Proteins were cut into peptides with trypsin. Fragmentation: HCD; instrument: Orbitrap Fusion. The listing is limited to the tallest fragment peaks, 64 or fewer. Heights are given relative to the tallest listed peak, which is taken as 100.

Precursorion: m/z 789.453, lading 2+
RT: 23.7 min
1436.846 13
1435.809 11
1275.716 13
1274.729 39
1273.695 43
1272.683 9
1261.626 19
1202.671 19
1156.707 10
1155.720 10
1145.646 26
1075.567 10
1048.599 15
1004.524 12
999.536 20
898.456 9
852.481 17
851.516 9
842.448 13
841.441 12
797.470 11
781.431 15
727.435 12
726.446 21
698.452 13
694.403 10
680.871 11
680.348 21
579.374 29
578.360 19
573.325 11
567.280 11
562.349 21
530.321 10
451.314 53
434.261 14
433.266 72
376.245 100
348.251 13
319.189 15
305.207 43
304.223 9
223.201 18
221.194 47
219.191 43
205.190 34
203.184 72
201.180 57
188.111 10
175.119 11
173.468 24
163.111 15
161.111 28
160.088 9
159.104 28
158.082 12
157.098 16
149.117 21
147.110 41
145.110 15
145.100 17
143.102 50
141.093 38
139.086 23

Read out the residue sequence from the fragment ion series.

Since the precursor at m/z 789.453 has charge 2+, its neutral mass is 1576.891 Da.

We read the y series from the C-terminus, starting from water plus a proton (19.018):
y1 451.314: +432.296 = K(+304.21)
y2 579.374: +128.060 = Q
y3 694.403: +115.029 = D
y4 781.431: +87.028 = S
y5 852.481: +71.050 = A
y7 1048.599: +196.118 = a gap, perhaps P + V
y8 1145.646: +97.047 = P
y9 1202.671: +57.025 = G
Interval from the last y ion to the full peptide (MH+): 375.23 = A with the terminal +304.21

b ions: N-terminus first, starting mass one proton (1.007):
b1 376.245: +375.238 = A with the terminal +304.21
b2 433.266: +57.021 = G
b3 530.321: +97.055 = P
b5 726.446: +196.125 = a gap, perhaps P + V
b6 797.470: +71.024 = A
b8 999.536: +202.066 = a gap, perhaps A + M, or D + S
Delta mass, final b ion to full peptide (MH+ minus water): 560.35 = a gap, perhaps K(+304.21) + Q

From these steps alone: (itraq8)-AGP<gap 196.125>ASDQK(itraq8).

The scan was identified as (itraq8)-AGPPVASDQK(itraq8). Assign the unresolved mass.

196.125 = PV (calculated 196.121)
The peptide's calculated mass is 1576.903 Da.

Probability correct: 0.99
Peak annotations: 348.251 a1+; 376.245 b1+; 433.266 b2+; 451.314 y1+; 530.321 b3+; 562.349 y2-NH3+; 573.325 y8++; 579.374 y2+; 694.403 y3+; 698.452 a5+; 726.446 b5+; 781.431 y4+; 797.470 b6+; 852.481 y5+; 999.536 b8+; 1048.599 y7+; 1145.646 y8+; 1202.671 y9+